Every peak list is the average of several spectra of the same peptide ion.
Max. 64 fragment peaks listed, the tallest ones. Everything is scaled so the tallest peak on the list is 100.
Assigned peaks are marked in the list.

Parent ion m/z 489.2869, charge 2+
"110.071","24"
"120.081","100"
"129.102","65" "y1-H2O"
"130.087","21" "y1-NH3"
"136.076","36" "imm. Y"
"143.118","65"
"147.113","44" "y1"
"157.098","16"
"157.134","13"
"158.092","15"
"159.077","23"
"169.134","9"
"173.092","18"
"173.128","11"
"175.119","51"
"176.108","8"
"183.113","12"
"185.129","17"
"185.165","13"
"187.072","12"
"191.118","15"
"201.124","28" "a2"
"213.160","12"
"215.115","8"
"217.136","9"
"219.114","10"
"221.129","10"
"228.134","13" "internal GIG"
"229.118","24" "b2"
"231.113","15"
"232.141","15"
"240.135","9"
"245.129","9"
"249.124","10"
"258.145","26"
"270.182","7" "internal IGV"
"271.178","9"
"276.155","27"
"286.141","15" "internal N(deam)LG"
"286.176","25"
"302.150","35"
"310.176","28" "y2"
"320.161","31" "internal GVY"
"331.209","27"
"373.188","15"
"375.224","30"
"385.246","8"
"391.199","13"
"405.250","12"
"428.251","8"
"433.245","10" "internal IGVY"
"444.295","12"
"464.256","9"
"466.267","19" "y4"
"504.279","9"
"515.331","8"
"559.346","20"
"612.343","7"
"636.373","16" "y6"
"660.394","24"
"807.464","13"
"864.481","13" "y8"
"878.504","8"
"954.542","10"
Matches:
- IN(deam)LGIGVYK (high, 98%)
Formula: C46H76N10O13
Theoretical neutral mass: 976.5593 Da
Taxon: Escherichia coli

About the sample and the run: The sample was obtained from Escherichia coli. Ion dissociation was performed by HCD.